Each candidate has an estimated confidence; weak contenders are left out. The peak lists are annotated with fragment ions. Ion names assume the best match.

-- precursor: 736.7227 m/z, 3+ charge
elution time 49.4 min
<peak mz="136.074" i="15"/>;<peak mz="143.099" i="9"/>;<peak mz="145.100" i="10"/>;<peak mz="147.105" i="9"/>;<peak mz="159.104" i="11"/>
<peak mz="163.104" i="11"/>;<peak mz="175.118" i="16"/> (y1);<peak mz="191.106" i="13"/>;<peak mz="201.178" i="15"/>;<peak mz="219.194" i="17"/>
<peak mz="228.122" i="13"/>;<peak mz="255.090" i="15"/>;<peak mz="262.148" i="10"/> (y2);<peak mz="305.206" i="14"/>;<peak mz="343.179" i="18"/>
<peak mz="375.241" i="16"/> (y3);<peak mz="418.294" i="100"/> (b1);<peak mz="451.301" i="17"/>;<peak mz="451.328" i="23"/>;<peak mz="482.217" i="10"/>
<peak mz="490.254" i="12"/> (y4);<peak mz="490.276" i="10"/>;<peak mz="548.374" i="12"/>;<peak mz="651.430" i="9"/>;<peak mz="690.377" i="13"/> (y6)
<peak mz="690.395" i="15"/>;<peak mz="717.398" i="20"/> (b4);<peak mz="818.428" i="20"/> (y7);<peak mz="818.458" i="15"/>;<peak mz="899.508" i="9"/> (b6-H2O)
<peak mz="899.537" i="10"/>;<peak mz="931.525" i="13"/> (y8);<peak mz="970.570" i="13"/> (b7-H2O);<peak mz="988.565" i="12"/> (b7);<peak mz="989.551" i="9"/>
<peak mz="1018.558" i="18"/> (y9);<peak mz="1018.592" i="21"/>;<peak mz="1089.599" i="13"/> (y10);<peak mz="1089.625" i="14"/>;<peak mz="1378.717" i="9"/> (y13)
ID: [+304.2054]-IPDSISAMASLQSLDLSR [almost certain, 99%]
Intensity explained: 47%
Bonds covered: 13 of 17
Measured neutral mass: 2207.146 Da
Residues the ladder does not order: P2-S4, S6-A7, S13-L14

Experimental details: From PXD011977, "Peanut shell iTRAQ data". Source species: Arachis hypogaea. Conditions of this sample: run type: fraction series; material: shell; extract: high-pH reversed-phase peptide fraction; itraq channels: mixed treatment conditions. The digestion used trypsin. MS used: TripleTOF 5600.